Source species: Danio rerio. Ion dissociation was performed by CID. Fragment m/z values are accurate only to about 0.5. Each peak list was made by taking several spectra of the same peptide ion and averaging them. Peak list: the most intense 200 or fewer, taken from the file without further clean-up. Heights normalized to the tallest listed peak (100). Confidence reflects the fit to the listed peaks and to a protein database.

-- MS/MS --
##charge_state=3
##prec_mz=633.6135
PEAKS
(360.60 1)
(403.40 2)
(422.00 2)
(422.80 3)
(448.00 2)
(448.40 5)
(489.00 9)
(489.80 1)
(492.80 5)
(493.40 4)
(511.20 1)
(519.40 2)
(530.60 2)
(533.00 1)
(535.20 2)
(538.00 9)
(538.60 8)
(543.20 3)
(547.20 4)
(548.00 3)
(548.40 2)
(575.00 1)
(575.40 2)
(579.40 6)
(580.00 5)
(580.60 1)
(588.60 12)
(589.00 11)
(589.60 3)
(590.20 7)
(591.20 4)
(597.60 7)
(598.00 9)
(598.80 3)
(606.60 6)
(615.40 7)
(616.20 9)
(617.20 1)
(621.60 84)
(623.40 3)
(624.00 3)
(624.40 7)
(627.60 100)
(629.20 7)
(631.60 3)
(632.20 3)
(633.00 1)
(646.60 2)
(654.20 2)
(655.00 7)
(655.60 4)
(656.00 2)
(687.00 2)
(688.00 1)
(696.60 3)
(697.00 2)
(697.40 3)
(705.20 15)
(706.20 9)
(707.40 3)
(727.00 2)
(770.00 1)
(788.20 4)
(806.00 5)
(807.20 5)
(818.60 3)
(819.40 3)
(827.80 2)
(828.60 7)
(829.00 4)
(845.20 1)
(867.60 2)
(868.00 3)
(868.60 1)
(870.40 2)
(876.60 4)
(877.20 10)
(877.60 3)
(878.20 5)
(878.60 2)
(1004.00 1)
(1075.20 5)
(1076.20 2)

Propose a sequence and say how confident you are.
EIYSHMTC[Carbamidomethyl]ATDTENVK (prob. 99%)

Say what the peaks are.
| m/z | ion |
|---|---|
| 489.00 | y4 |
| 538.00 | b9-H2O(2+) |
| 588.60 | b10-H2O(2+) |
| 598.00 | b10(2+) |
| 627.60 | prec-H2O(3+) |
| 705.20 | y6 |
| 788.20 | y7-H2O |
| 877.20 | y8 |

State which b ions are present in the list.
b10.